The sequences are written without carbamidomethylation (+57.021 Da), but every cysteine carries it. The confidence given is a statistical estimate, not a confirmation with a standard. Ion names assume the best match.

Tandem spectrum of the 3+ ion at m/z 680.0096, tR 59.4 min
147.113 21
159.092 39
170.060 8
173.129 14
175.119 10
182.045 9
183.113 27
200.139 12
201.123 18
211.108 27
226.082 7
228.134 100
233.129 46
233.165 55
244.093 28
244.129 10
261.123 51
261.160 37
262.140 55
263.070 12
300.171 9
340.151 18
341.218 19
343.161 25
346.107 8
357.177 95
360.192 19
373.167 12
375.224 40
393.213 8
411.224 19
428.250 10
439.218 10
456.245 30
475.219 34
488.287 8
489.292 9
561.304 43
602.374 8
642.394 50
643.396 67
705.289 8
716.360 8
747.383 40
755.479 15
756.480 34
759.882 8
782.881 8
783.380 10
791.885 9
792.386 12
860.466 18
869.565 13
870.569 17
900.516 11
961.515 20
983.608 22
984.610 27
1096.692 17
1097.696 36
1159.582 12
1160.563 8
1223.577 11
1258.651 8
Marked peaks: {"y1": 147.113, "W immonium": 159.092, "a2": 200.139, "b2-NH3": 211.108, "int NE-H2O": 226.082, "b2": 228.134, "int PY-CO": 233.129, "int NE": 244.093, "y2-H2O": 244.129, "int PY": 261.123, "y2": 262.140, "int DM[+15.9949]": 263.070, "int LW": 300.171, "b3-NH3": 340.151, "int NEV": 343.161, "b3": 357.177, "int VPY": 360.192, "int WW": 373.167, "y3": 375.224, "a4": 428.250, "b4-NH3": 439.218, "b4": 456.245, "int PYVD": 475.219, "y4": 561.304, "b6": 716.360, "y5": 747.383, "y12-CH4SO++": 759.882, "y12-H2O++": 782.881, "y12-H2O++ 13C": 783.380, "y12++": 791.885, "y12++ 13C": 792.386, "y6": 860.466, "y7": 961.515, "y9-CH4SO": 1159.582, "y9": 1223.577, "y10-CH4SO": 1258.651}
Peptide candidates: {"LNEVPYVDM[+15.9949]TLWWLDK": "99%"}
PTMs: oxidation on M9 | Molecular formula: C96H140N20O27S | Calculated monoisotopic mass: 2036.9918 Da | Explained intensity: 61% | Bonds covered: 12 of 15 | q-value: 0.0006 | Source protein: 3-phosphoshikimate 1-carboxyvinyltransferase (aroA, A3DK03) | Position in protein: 188-203

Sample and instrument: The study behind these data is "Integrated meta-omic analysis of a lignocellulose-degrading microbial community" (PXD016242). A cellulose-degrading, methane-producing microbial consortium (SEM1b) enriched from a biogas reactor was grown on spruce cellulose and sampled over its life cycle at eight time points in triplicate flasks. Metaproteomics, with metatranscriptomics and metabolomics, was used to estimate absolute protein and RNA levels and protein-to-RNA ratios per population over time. Experimental condition: organism: SEM1b microbial consortium (Ruminiclostridium thermocellum, Coprothermobacter proteolyticus, Methanothermobacter thermautotrophicus and others); material: cells from culture; medium: spruce cellulose medium; time: 38 h. Digestion: trypsin. Note that the data were acquired on Q Exactive with HCD fragmentation.